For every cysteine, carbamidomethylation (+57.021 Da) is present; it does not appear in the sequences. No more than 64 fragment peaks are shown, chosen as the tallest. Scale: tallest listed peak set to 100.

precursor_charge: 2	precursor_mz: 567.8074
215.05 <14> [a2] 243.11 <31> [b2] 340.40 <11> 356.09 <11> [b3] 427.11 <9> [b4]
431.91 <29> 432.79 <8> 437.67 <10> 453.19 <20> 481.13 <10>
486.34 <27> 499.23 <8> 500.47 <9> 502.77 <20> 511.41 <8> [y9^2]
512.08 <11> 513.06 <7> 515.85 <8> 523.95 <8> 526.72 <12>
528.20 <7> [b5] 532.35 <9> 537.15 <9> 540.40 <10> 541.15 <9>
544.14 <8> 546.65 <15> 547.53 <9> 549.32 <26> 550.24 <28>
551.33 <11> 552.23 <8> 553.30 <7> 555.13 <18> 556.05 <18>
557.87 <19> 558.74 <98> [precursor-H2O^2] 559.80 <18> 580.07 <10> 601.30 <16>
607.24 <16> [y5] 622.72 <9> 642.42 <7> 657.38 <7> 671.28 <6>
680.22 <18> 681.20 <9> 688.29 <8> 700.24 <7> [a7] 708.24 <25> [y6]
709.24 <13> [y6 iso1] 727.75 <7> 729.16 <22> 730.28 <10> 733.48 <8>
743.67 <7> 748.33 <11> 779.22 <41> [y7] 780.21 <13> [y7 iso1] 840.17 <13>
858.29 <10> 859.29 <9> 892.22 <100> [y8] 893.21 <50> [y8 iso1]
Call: LELATSLMEK
P(correct): 0.99
Molecular formula: C49H87N11O17S
Precursor mass error: +0.0 ppm
Intensity explained: 42%
Bonds covered: 5 of 9
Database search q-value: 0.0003
Source protein: Phosphoglycerate kinase (KP509_10G078900, A0A8T2TYZ2)
Residues: 342-351
Organism: Ceratopteris richardii
Observed mass: 1133.600 Da
Stretches of unproven order: S6-K10

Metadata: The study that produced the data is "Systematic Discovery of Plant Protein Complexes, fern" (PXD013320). Taxon: Ceratopteris richardii. Recorded for this sample: run type: fraction series; material: frond extract; extract: native extract, size exclusion chromatography. Cleavage enzyme: trypsin. Which instrument? Orbitrap Fusion. Fragment masses are of low resolution, good to about 0.5 m/z.